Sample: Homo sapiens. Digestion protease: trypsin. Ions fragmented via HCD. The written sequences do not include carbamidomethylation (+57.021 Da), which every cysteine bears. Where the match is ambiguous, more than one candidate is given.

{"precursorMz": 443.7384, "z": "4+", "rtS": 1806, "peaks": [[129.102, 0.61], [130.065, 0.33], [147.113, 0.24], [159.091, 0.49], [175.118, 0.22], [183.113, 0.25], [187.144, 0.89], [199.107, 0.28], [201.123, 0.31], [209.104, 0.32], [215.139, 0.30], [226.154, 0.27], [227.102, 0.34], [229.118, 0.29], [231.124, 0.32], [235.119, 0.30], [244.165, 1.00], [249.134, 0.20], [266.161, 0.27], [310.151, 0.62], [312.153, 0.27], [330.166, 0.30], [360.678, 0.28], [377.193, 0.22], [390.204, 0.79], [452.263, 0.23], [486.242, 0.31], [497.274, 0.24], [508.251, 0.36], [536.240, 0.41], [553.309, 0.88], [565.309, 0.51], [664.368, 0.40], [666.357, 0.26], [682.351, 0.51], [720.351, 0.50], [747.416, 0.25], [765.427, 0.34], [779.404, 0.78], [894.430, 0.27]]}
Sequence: KHAVEVTLDPETAHPK
Confidence: 99%
Other candidates: n/a
Modifications: none
Elemental formula: C78H126N22O25
Theoretical neutral mass: 1770.9264 Da
Precursor mass error: -1.1 ppm
Neutral mass: 1770.924 Da
Marked peaks: 244.165 y2, 187.144 int. TL-CO, 553.309 y5, 390.204 y7²⁺, 779.404 y7, 310.151 int. TAH, 129.102 y1-H2O, 565.309 b5, 682.351 y6, 765.427 b7, 227.102 int. PE, 209.104 int. HA, 201.123 int. VT, 330.166 int. EVT, 215.139 int. TL, 235.119 int. HP, 229.118 int. VE, 199.107 int. PE-CO, 266.161 b2, 226.154 y2-H2O, 312.153 int. EVT-H2O, 894.430 y8, 183.113 int. VT-H2O, 747.416 b7-H2O, 147.113 y1, 497.274 b9²⁺, 452.263 y4, 249.134 b2-NH3